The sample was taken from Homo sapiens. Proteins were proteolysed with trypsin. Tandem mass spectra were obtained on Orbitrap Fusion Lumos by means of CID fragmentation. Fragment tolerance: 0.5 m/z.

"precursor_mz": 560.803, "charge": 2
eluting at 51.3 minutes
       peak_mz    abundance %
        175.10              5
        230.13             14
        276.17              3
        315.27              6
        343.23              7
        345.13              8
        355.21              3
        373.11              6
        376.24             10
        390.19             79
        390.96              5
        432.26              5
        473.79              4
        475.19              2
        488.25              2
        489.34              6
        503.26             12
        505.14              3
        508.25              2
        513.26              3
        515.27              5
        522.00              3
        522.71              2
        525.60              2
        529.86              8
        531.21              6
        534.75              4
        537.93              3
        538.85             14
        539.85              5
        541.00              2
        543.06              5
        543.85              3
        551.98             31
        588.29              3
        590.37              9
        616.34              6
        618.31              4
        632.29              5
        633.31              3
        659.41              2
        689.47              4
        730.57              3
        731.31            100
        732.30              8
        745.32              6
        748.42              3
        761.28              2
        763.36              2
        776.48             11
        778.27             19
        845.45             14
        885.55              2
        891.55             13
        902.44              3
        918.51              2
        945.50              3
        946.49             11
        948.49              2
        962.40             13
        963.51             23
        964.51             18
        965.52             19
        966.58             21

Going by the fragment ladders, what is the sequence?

The precursor m/z of 560.803 at charge 2+ translates to a neutral mass of 1119.591 Da.

Beginning at water plus a proton (19.018), read the y ions from the C-terminus:
y1 175.10: +156.08 = R
y2 276.17: +101.07 = T
y3 390.19: +114.02 = N
y4 505.14: +114.95 = D
y5 618.31: +113.17 = L/I
y6 778.27: +159.96 = C(+57.02)
Intact peptide (MH+) less the final y ion: 342.33 = L/I with the terminal +229.16

From the N-terminus, the b series, with one proton (1.007) as its origin:
b1 343.23: +342.22 = L/I with the terminal +229.16
b2 503.26: +160.03 = C(+57.02)
b3 616.34: +113.08 = L/I
b4 731.31: +114.97 = D
b5 845.45: +114.14 = N
b6 946.49: +101.04 = T
Subtract the last b ion from the whole peptide (MH+, less water): 156.10 = R

Match = (tmt)-LC(cam)LDNTR, mass (calc.) = 1119.591 Da. Telling L from I takes more than these masses.

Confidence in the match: 99%
Peak identities:
y1 175.10
y2 276.17
a1 315.27
b1 343.23
y3-NH3 373.11
y3 390.19
y4-NH3 488.25
b2 503.26
y4 505.14
parent-H2O^2+ 551.98
a3 588.29
b3 616.34
y5 618.31
b4 731.31
b4 isotope 732.30
y6-NH3 761.28
y6 778.27
b5 845.45
a6 918.51
b6 946.49